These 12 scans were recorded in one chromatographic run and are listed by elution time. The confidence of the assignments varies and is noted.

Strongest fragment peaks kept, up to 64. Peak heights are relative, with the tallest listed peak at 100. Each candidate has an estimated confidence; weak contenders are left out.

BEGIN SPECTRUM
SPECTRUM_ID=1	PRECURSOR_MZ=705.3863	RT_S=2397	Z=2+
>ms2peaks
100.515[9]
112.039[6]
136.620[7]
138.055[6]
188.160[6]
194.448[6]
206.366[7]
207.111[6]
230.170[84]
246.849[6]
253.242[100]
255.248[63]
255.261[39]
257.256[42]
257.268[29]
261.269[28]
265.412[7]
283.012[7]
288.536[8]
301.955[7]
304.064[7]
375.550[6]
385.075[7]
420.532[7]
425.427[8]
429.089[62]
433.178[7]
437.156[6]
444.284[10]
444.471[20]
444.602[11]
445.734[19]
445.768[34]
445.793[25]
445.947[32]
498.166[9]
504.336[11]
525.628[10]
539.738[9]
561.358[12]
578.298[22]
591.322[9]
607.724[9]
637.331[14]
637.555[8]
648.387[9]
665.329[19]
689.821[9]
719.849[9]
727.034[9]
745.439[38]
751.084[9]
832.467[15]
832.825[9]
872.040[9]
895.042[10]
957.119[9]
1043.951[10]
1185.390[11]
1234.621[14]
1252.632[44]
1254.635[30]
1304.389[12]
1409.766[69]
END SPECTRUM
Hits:
- (tmt)-SSSSSPSGAGK(tmt) [moderate]
Measured neutral mass: 1408.758 Da
Assigned peaks:
cleaved tag 230.170
precursor 1409.766
y6 745.439
b4 578.298
b5 665.329
y7 832.467
a5 637.331
y4 561.358
y3 504.336
y5 648.387

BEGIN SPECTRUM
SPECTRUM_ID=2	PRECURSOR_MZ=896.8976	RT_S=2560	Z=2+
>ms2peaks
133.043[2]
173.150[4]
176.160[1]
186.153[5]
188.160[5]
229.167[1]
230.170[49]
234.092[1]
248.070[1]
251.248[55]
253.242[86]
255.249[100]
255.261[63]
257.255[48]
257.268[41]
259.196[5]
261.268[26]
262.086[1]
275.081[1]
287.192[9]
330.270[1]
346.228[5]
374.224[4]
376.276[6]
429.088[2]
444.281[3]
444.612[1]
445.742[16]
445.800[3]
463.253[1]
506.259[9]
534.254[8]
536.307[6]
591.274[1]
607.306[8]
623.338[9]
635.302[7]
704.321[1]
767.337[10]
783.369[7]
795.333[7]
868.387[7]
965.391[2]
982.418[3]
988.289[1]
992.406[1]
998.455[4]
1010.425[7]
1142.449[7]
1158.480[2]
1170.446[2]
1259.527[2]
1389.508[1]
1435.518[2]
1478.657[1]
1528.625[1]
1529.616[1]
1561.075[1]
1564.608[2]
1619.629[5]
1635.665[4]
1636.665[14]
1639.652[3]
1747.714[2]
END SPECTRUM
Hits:
- (tmt)-GSC(cam)TC(cam)TNC(cam)SC(cam)K(tmt) [high]
Modified residues: a TMT 6/10/11-plex tag on the N-terminus, carbamidomethylation on C3, carbamidomethylation on C5, carbamidomethylation on C8, carbamidomethylation on C10 and a TMT 6/10/11-plex tag on K11; Calculated monoisotopic mass: 1791.7778 Da; Mass error: +1.6 ppm; Measured neutral mass: 1791.781 Da
Assigned peaks:
cleaved tag 230.170
a5 767.337
b1 287.192
a3 506.259
y3 623.338
b3 534.254
a4 607.306
b7 1010.425
b5 795.333
y4 783.369
b4 635.302
y2 536.307
y1 376.276
a2 346.228
a1 259.196
y6 998.455
b2 374.224
y7 1158.480
immonium C(cam) 133.043
b8 1170.446
y8 1259.527
b7-H2O 992.406

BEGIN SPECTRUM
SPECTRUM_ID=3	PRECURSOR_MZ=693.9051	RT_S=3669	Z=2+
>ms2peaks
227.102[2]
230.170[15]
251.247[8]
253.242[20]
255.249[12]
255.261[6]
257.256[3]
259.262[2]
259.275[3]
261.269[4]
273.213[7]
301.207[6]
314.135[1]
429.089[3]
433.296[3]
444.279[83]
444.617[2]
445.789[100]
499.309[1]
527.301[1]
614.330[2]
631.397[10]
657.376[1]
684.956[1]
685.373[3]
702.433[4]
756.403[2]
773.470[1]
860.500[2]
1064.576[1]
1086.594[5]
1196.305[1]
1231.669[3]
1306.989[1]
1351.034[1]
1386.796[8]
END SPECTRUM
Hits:
- (tmt)-APESAAPTGK(tmt) [high]
Modified residues: a TMT 6/10/11-plex tag on the N-terminus and a TMT 6/10/11-plex tag on K10; Calculated monoisotopic mass: 1385.7920 Da; Mass error: +2.6 ppm; Measured neutral mass: 1385.796 Da
Assigned peaks:
cleaved tag 230.170
y4 631.397
precursor 1386.796
a1 273.213
b1 301.207
y9 1086.594
y5 702.433
b5 685.373
y2 433.296
b4 614.330
y7 860.500
b6 756.403
b3 527.301
a5 657.376
a3 499.309
y6 773.470

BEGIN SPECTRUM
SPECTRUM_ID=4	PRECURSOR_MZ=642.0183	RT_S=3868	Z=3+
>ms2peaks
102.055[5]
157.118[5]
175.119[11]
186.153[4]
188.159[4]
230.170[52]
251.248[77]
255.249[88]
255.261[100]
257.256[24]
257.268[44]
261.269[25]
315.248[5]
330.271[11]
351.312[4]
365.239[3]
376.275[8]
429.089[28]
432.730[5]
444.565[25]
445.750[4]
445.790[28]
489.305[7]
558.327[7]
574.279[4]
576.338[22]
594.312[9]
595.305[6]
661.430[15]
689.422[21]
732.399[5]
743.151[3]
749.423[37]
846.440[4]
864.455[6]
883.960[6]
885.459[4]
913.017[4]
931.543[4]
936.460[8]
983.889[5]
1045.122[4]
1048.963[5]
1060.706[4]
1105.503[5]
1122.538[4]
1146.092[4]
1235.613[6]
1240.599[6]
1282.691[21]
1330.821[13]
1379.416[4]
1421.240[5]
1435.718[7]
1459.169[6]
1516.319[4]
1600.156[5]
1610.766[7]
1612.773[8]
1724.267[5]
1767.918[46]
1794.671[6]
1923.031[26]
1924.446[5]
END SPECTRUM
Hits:
- K(tmt)MSLIEEDGC(cam)K(tmt)R [high]
- (tmt)-KMSLIEEDGC(cam)K(tmt)R [very low]
Modified residues: a TMT 6/10/11-plex tag on K1, carbamidomethylation on C10 and a TMT 6/10/11-plex tag on K11; Calculated monoisotopic mass: 1923.0323 Da; Mass error: +0.4 ppm; Measured neutral mass: 1923.033 Da
Assigned peaks, taking the likeliest candidate:
cleaved tag 230.170
y4 749.423
b3 576.338
b4 689.422
a4 661.430
a1 330.271
y1 175.119
b2 489.305
y10 1435.718
b3-H2O 558.327
y5 864.455
y8 1235.613
y5++ 432.730
y7-NH3 1105.503
y4-NH3 732.399
immonium E 102.055
y7 1122.538
b6 931.543
y5-H2O 846.440

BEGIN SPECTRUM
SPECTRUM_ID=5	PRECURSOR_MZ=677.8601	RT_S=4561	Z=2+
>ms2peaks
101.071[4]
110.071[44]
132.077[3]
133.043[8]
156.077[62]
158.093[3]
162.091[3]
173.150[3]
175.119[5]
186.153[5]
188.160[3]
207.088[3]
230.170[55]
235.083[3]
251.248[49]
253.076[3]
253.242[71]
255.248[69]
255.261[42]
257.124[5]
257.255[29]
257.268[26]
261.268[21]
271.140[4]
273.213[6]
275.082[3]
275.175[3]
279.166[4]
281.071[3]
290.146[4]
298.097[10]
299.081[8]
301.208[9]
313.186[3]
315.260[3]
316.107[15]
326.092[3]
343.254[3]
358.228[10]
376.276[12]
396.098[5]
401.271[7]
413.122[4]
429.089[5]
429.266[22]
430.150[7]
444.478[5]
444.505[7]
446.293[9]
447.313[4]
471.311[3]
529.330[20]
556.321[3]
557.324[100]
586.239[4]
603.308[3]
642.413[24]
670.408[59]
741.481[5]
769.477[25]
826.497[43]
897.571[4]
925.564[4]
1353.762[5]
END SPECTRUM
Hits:
- (tmt)-AGAQIVGVNC(cam)H [very high]
Modified residues: a TMT 6/10/11-plex tag on the N-terminus and carbamidomethylation on C10; Calculated monoisotopic mass: 1353.7026 Da; Mass error: +2.2 ppm; Measured neutral mass: 1353.706 Da
Assigned peaks:
b4 557.324
y1 156.077
b5 670.408
cleaved tag 230.170
immonium H 110.071
b7 826.497
b6 769.477
a5 642.413
b3 429.266
a4 529.330
y2 316.107
y2-H2O 298.097
b2 358.228
b1 301.208
immonium C(cam) 133.043
y3 430.150
a3 401.271
a1 273.213
int GAQ 257.124
a6 741.481
y3-NH3 413.122
y5 586.239
b8 925.564
int GVN 271.140
immonium Q 101.071
a8 897.571
int AQI 313.186
int NC(cam) 275.082

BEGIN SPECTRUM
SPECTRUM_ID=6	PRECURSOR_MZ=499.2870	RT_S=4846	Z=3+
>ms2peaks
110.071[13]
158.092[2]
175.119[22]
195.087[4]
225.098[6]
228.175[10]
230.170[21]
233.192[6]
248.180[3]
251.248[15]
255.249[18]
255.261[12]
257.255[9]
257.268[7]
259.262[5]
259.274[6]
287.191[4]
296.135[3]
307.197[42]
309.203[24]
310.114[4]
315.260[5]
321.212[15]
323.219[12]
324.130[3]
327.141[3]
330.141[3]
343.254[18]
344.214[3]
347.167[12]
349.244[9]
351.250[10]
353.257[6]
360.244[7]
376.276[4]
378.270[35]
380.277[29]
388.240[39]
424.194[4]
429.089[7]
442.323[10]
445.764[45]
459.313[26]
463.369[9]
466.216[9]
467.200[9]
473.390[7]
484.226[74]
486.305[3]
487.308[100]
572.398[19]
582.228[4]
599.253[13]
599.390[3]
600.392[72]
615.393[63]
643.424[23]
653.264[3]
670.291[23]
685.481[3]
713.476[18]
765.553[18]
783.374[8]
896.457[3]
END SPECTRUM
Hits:
- (tmt)-GTVIIIAN(deam)HGDR [very high]
Modified residues: a TMT 6/10/11-plex tag on the N-terminus and deamidation on N8; Calculated monoisotopic mass: 1494.8357 Da; Mass error: +2.3 ppm; Measured neutral mass: 1494.839 Da
Assigned peaks:
b3 487.308
y4 484.226
b4 600.392
b2 388.240
a3 459.313
y6 670.291
y1 175.119
cleaved tag 230.170
a4 572.398
b5 713.476
immonium H 110.071
y5 599.253
y3 347.167
y4-H2O 466.216
y4-NH3 467.200
y7 783.374
a2 360.244
y5-NH3 582.228
int HG 195.087
b1 287.191
int N(deam)HG 310.114
a5 685.481
int AN(deam)H 324.130
y6-NH3 653.264
y3-NH3 330.141
y8 896.457
y1-NH3 158.092

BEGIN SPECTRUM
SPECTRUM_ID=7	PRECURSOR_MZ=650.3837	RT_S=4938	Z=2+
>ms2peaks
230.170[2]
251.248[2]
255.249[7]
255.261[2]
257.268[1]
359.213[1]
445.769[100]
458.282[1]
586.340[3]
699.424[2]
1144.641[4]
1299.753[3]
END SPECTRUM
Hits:
- (tmt)-EVQLVQAAGR [moderate]
Measured neutral mass: 1298.753 Da
Assigned peaks:
precursor 1299.753
b3 586.340
b4 699.424
cleaved tag 230.170
b1 359.213
b2 458.282

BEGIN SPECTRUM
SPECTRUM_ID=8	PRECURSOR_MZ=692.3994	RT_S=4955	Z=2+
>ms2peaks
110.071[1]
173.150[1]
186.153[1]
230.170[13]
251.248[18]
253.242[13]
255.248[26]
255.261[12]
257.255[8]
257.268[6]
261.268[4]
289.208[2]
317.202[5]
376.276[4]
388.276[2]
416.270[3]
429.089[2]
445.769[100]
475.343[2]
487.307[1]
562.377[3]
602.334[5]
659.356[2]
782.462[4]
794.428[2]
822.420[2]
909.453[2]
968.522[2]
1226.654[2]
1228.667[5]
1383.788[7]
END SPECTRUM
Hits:
- (tmt)-SVADGYSVK(tmt) [high]
Modified residues: a TMT 6/10/11-plex tag on the N-terminus and a TMT 6/10/11-plex tag on K9; Calculated monoisotopic mass: 1382.7811 Da; Mass error: +2.3 ppm; Measured neutral mass: 1382.784 Da
Assigned peaks:
cleaved tag 230.170
precursor 1383.788
b4 602.334
b1 317.202
y1 376.276
y5 782.462
b2 416.270
y3 562.377
a1 289.208
a2 388.276
b5 659.356
a6 794.428
y7 968.522
b6 822.420
b7 909.453
y2 475.343
b3 487.307

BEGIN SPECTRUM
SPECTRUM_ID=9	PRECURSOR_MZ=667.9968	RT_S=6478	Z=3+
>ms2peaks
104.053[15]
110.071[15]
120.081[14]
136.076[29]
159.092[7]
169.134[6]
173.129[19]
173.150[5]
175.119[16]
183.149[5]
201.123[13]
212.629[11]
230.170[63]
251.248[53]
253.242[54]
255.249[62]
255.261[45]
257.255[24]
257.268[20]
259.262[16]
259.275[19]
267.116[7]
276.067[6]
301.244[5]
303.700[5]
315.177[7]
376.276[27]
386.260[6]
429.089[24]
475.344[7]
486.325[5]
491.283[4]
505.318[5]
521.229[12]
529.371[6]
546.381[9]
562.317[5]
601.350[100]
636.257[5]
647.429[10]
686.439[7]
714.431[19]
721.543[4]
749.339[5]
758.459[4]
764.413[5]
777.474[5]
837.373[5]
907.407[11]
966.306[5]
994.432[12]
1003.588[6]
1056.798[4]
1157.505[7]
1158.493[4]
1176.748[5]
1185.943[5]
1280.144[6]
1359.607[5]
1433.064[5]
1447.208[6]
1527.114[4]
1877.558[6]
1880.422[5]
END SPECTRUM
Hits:
- K(tmt)GADIMYSGTIDC(cam)WR [moderate]
- K(tmt)GADIMYSGTLDC(cam)WR [very low]
Measured neutral mass: 2000.969 Da
Assigned peaks, taking the likeliest candidate:
b4 601.350
cleaved tag 230.170
immonium Y 136.076
b5 714.431
y1 175.119
immonium M 104.053
y3 521.229
y8 994.432
y7 907.407
y9 1157.505
immonium W 159.092
a5 686.439
b3 486.325
y5 749.339
y4 636.257

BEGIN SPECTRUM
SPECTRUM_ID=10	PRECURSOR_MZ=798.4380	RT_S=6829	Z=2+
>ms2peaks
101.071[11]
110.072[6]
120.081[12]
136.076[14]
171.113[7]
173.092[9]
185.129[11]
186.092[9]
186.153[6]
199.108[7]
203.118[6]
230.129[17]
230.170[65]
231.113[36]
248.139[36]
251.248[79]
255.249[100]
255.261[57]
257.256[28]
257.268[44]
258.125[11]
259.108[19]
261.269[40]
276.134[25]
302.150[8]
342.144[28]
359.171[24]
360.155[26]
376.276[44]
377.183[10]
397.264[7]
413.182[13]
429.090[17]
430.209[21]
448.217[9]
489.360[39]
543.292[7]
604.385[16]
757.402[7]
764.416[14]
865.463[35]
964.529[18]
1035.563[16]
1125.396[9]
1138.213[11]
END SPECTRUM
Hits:
- QFTAIAVTC(cam)DIK(tmt) [very high]
Modified residues: carbamidomethylation on C9 and a TMT 6/10/11-plex tag on K12; Calculated monoisotopic mass: 1594.8592 Da; Mass error: +1.4 ppm; Measured neutral mass: 1594.861 Da
Assigned peaks:
cleaved tag 230.170
y1 376.276
y2 489.360
a2 248.139
y5 865.463
b3-NH3 360.155
b2 276.134
b3-H2O 359.171
b4-H2O 430.209
b2-NH3 259.108
y6 964.529
y7 1035.563
y3 604.385
y4 764.416
immonium F 120.081
a1 101.071
b2-H2O 258.125
b3 377.183
b4 448.217
b5-H2O 543.292

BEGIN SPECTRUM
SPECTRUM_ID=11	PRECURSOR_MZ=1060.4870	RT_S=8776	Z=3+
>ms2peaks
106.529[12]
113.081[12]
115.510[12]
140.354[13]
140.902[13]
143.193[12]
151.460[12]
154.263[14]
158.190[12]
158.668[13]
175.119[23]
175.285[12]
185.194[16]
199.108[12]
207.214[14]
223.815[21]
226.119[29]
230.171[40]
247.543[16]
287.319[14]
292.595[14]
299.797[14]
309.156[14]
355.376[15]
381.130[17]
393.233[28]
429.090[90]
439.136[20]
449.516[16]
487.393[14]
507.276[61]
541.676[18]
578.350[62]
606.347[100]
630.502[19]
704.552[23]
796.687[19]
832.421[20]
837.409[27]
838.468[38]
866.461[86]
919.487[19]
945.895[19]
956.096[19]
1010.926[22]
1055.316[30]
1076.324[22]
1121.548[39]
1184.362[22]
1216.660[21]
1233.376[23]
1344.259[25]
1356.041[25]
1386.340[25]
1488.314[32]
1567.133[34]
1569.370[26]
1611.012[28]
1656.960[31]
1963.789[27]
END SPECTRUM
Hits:
- (tmt)-YNVPYPQM(ox)YSNDPEN(deam)GNIFNC(cam)IQR [moderate]
Measured neutral mass: 3178.439 Da
Assigned peaks:
b3 606.347
b5 866.461
a3 578.350
b2 507.276
cleaved tag 230.171
y9 1121.548
a5 838.468
b1 393.233
y6 837.409
y1 175.119

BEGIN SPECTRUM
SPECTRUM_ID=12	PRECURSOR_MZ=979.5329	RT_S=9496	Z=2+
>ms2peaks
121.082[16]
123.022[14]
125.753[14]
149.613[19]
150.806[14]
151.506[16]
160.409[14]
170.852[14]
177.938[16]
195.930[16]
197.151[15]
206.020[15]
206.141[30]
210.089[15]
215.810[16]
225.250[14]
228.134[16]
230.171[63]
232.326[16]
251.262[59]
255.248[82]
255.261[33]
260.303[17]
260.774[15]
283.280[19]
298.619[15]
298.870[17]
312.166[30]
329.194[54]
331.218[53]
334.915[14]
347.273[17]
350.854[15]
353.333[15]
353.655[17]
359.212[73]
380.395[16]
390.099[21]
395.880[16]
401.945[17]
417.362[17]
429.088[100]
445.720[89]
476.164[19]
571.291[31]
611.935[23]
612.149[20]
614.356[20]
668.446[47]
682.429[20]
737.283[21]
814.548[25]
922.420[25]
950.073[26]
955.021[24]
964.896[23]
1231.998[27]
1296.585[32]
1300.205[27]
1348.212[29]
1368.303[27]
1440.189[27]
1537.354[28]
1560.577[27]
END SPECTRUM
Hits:
- (tmt)-EPDYNLNVDILLPGR isolated at M+1 [very low]
Measured neutral mass: 1957.051 Da (M+1 peak)
Assigned peaks:
b1 359.212
cleaved tag 230.171
y3 329.194
a1 331.218
y6 668.446
b3 571.291
y3-NH3 312.166

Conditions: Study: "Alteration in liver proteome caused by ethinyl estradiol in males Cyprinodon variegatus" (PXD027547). The sample originates from Cyprinodon variegatus. Conditions of this sample: run type: fraction series; material: liver; sex: male; TMT mix: 5 ethinyl estradiol 100 ng/L pools and 5 solvent control (DMSO) pools; time: 7 days exposure. Enzyme used for proteolysis: trypsin. Source instrument: LTQ Orbitrap Elite.